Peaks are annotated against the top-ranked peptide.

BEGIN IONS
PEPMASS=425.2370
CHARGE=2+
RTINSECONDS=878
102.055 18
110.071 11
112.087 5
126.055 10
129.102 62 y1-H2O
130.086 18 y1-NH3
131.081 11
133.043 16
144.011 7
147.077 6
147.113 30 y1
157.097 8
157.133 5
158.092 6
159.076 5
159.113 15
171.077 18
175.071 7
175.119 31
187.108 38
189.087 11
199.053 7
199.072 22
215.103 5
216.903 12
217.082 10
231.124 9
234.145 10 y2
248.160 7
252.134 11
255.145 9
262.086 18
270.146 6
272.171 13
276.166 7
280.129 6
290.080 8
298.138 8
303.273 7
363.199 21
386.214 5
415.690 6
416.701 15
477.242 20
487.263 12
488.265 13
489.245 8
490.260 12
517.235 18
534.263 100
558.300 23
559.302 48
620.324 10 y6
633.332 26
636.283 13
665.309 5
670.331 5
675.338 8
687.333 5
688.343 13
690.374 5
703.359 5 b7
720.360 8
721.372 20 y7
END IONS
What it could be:
1. KTSDALSK, 90%
Chemical formula: C35H64N10O14
Theoretical neutral mass: 848.4603 Da
Mass error: -1.1 ppm
Explained intensity: 17%
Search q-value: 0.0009
Measured neutral mass: 848.459 Da
Likely co-fragmented peptide: ESVGNSTR, charge 2, m/z 425.21; its peaks: y1 175.12, b2 217.08, y2 276.17, y3 363.20, y4 477.24, y5 534.26, y6 633.33, y7 720.36

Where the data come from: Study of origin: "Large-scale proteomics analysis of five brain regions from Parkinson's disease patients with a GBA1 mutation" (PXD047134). Biological source: Homo sapiens. Recorded for this sample: material: brain tissue; clinical group: idiopathic Parkinson's disease. The enzyme used for digestion was trypsin. Note that the data were acquired on Q Exactive HF with HCD fragmentation.